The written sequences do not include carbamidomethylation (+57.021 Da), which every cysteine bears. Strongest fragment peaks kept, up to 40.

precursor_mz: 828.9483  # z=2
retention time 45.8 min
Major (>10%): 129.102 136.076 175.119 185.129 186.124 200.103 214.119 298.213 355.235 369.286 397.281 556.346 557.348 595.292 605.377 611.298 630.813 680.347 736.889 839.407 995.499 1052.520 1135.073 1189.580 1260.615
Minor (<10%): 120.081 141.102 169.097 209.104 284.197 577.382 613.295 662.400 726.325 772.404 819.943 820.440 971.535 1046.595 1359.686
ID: IALVAHGGVLDCLYR
Estimated confidence: almost certain, 99%
Also possible: none
Precursor mass error: +0.2 ppm
Matched intensity: 84%
Source protein: Histidine phosphatase family protein (pgam2, Q0KEC8)
Residues: 156-170
Protein's organism: Cupriavidus necator
Precursor neutral mass: 1655.882 Da
Assigned peaks:
y9+	1052.520
y10+	1189.580
y11+	1260.615
y10++	595.292
b3+	298.213
b2+	185.129
y1+	175.119
y4+	611.298
y8+	995.499
internal ALVA	355.235
y13++	736.889
y12++	680.347
y11++	630.813
internal GGV	214.119
b6+	605.377
y6+	839.407
Imm-Y	136.076
a4+	369.286
b4+	397.281
internal AH	209.104
precursor-NH3++	820.440
a6+	577.382
y14++	772.404
b11+	1046.595
y12+	1359.686
b7+	662.400
precursor-H2O++	819.943
internal ALV	284.197
y5+	726.325

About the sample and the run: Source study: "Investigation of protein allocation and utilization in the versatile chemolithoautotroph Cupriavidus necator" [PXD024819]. The sample was obtained from Cupriavidus necator H16. Experimental condition: strain: H16 (DSM 428); genome: GCA_000009285.2; material: whole cells; setting: chemostat steady state; medium: minimal medium, ammonium limitation (fructose carbon source); dilution rate: 0.20 per hour. Proteolysis: trypsin. For these measurements the instrument was Q Exactive HF and fragmentation was done by HCD.